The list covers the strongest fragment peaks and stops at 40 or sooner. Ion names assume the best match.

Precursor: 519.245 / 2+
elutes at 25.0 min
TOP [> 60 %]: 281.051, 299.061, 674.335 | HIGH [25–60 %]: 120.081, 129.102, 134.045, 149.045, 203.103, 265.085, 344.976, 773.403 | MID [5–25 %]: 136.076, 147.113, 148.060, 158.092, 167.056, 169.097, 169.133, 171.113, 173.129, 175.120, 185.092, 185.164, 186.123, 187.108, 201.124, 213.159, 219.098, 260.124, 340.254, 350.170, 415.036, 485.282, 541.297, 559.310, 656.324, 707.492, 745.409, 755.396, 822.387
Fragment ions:
| m/z | ion |
|---|---|
| 134.045 | y1 +D |
| 265.085 | y2 +M |
| 559.310 | b5 |
| 674.335 | b6 +D |
| 773.403 | b7 +V |
| 541.297 | b5-H2O |
| 656.324 | b6-H2O |
| 755.396 | b7-H2O |
| 745.409 | a7 |
ID: KTESIDVMD 0.99
Elemental formula: C42H72N10O18S | Monoisotopic mass: 1036.4747 Da | Bonds covered: 4 of 8 | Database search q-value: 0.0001 | Measured neutral mass: 1036.475 Da | Residues the ladder does not order: K1-I5

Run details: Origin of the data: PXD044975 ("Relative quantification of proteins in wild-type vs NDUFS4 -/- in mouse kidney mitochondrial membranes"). The material is from Mus musculus. Recorded for this sample: material: kidney mitochondrial membranes; genotype: Ndufs4 knockout (-/-); health: Leigh syndrome model; time: age 4-5 weeks. The peptides result from digestion with trypsin. Fragmentation: HCD; instrument: Q Exactive HF.